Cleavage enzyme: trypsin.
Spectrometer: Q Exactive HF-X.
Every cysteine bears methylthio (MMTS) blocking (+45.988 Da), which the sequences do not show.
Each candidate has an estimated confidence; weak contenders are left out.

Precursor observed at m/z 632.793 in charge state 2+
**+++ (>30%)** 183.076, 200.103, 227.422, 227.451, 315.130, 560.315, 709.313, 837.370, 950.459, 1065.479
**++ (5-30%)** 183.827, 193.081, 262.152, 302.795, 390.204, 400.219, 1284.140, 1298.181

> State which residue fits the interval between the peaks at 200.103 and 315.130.
The separation is 115.027, consistent with aspartate (D) at residue mass 115.027.

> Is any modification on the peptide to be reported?
Negative.

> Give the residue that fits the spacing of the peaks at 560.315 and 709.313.
The interval measures 148.998 and matches cysteine (C) with methylthio (MMTS) blocking, residue mass 148.997.

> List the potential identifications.
AQDIQCGLQSR, 0.99

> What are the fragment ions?
837.370 y7, 315.130 b3, 1065.479 y9, 709.313 y6, 200.103 b2, 183.076 b2-NH3, 560.315 y5, 950.459 y8, 262.152 y2